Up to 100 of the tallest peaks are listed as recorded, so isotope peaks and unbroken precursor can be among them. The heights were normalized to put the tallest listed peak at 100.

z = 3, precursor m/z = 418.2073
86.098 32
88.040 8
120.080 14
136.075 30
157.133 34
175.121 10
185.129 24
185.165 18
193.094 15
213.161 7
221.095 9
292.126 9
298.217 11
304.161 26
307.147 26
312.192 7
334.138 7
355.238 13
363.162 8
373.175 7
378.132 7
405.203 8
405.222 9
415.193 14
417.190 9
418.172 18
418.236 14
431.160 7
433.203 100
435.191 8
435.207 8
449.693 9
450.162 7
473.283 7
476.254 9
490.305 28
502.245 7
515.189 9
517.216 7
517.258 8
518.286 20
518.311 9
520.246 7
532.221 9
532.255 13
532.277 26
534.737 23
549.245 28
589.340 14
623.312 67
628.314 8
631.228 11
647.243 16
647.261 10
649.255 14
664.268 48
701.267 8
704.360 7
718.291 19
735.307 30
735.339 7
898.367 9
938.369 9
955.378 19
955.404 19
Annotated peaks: 307.147: y2 | 435.207: y3 | 549.245: y4 | 664.268: y5 | 735.307: y6 | 898.367: y7 | 449.693: y7++ | 955.404: y8 | 534.737: y9++ | 185.129: b2 | 298.217: b3 | 355.238: b4 | 589.340: b6 | 704.360: b7 | 532.221: y4-NH3 | 647.243: y5-NH3 | 718.291: y6-NH3 | 938.369: y8-NH3 | 157.133: a2 | 221.095: GY internal | 86.098: L/I immonium | 88.040: D immonium | 136.075: Y immonium
Rank 1: ALLGYADNQC[Carbamidomethyl]K
Confidence in the match: 0.90
Other candidates: none close
Elemental formula: C53H85N15O18S
Backbone bonds with an ion: 8 of 10
Protein match: Glyoxalase domain-containing protein 4 (GLOD4, Q9HC38)
Protein positions: 188-198
Observed mass: 1251.600 Da
Order not fixed by the main ion series: A1-L2, C10-K11

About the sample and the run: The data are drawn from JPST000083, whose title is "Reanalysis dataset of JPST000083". Source organism: Homo sapiens. Conditions of this sample: strain: 414C2 induced pluripotent stem cell line; material: cells. Peptides were generated by digestion with trypsin. The data come from TripleTOF 5600.